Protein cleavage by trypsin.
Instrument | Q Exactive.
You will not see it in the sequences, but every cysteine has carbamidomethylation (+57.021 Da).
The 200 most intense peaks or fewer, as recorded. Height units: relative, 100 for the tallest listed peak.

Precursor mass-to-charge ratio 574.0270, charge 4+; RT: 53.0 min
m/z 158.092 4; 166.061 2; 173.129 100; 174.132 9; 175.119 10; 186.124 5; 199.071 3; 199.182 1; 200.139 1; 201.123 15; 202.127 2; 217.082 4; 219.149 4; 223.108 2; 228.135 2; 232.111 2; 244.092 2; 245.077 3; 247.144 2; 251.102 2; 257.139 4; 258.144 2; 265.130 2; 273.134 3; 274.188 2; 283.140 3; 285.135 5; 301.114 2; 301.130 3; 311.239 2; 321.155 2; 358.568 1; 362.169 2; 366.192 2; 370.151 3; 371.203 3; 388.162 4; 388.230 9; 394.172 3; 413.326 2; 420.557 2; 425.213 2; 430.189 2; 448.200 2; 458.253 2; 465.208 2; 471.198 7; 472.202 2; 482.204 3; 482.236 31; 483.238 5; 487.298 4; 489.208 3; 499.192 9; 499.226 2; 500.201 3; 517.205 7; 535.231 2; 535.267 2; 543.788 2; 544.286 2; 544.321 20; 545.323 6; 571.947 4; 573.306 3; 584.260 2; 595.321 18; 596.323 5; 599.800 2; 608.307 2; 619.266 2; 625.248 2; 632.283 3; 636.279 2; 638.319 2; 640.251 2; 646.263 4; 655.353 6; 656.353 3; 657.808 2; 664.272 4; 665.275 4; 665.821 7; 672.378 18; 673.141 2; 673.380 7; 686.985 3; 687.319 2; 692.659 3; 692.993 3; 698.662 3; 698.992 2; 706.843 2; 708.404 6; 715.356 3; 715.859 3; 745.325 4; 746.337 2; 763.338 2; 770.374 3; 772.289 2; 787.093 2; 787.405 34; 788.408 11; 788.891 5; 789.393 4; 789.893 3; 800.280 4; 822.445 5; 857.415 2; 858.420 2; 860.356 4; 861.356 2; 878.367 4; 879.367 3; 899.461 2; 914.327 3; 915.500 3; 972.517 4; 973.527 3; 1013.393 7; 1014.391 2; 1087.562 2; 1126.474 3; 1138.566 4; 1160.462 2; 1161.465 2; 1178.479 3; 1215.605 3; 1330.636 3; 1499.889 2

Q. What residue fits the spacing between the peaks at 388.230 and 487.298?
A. The residue mass of valine (V) is 99.068, which matches the gap of 99.068.

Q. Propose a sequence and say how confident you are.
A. {"SLESYHFVDENGKDQGVNVR": "99%"}

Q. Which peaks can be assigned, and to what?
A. y1-NH3 (158.092); a2 (173.129); a2 13C (174.132); y1 (175.119); internal-GK (186.124); internal-ES-H2O (199.071); b2 (201.123); b2 13C (202.127); internal-ES (217.082); internal-FV-CO (219.149); internal-SY-CO (223.108); internal-EN (244.092); internal-DE (245.077); internal-FV (247.144); internal-SY (251.102); internal-HF-CO (257.139); internal-YH-CO (273.134); y2 (274.188); internal-HF (285.135); internal-ENG (301.114); internal-YH (301.130); internal-FVD (362.169); internal-SYH-H2O (370.151); y3-NH3 (371.203); internal-SYH (388.162); y3 (388.230); internal-YHF (448.200); y8^2 (458.253); b8^2 (482.236); y4 (487.298); internal-HFVD (499.226); internal-ESYH (517.205); internal-SYHF (535.231); y10-NH3^2 (535.267); y10^2 (543.788); y10^2 13C (544.286); y5 (544.321); y5 13C (545.323); y15^3 (571.947); y11-NH3^2 (599.800); y11^2 (608.307); y6-NH3 (655.353); y6-NH3 13C (656.353); y12^2 (665.821); y6 (672.378); y6 13C (673.380); y13-NH3^2 (706.843); y13^2 (715.356); y13^2 13C (715.859); y7-NH3 (770.374); y7 (787.405); y7 13C (788.408); y14^2 (788.891); y14^2 13C (789.393); y14^2 13C2 (789.893); y15^2 (857.415); y8 (915.500); y9 (972.517); y9 13C (973.527); y11 (1215.605); y12 (1330.636)